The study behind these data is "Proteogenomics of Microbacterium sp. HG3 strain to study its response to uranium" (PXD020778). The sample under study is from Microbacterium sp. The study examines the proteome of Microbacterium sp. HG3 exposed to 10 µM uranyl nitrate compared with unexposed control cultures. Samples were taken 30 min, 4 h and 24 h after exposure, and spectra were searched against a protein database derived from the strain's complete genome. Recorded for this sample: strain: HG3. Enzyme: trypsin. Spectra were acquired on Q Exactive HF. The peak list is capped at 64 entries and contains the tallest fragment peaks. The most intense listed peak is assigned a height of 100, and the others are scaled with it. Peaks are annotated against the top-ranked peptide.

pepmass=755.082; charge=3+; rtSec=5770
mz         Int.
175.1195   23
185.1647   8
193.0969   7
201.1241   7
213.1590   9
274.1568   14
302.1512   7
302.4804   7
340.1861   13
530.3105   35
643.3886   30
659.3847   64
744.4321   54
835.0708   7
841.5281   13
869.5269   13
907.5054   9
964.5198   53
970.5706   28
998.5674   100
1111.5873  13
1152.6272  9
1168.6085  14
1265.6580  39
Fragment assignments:
mz,ion
175.1195,y1
302.1512,internal PGF
340.1861,internal IEP
530.3105,y5
643.3886,y6
659.3847,b5
744.4321,y7
841.5281,a7
869.5269,b7
907.5054,y8
964.5198,y9
970.5706,a8
998.5674,b8
1111.5873,y10
1152.6272,b10
1168.6085,y11
1265.6580,y12
Call: RFIIEPLEPGFGYTIGNALR (confidence 99%)
PTMs: none | Chemical formula: C106H163N27O28 | Bond coverage: 11 of 19 | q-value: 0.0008 | Precursor neutral mass: 2262.224 Da | Termini: one end was not made by the enzyme